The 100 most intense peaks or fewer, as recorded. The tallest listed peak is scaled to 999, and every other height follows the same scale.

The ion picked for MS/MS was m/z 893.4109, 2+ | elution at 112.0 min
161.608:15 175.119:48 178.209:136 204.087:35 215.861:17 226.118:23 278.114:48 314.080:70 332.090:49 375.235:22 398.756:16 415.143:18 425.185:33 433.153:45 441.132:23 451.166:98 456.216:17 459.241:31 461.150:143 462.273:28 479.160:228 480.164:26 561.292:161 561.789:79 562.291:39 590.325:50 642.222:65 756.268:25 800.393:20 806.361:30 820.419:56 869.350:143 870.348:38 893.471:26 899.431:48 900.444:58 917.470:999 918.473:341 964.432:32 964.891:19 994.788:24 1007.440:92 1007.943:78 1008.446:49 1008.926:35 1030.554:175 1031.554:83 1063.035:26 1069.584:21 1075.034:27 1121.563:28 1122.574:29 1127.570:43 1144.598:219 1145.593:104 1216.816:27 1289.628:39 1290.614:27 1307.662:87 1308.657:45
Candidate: C(pyrocam)STFYNLPTEQSSLR (confidence 70%)
Observed mass: 1784.807 Da
Explained peaks:
175.119 → y1
278.114 → int. YN
314.080 → b3-H2O
332.090 → b3
375.235 → y3
425.185 → int. FYN
451.166 → a4
459.241 → y8²⁺
461.150 → b4-H2O
462.273 → y4
479.160 → b4
480.164 → b4 isotope
590.325 → y5
642.222 → b5
756.268 → b6
820.419 → y7
869.350 → b7
870.348 → b7 isotope
900.444 → y8-NH3
917.470 → y8
918.473 → y8 isotope
1030.554 → y9
1031.554 → y9 isotope
1127.570 → y10-NH3
1144.598 → y10
1145.593 → y10 isotope
1307.662 → y11
1308.657 → y11 isotope

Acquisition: The analysed material came from Macaca mulatta. Conditions of this sample: material: depleted plasma; health: cortical injury of primary motor cortex; time: 14 days after injury (before second infusion). Digested with trypsin. The peptide ions were fragmented by HCD; the mass spectrometer was Orbitrap Fusion Lumos.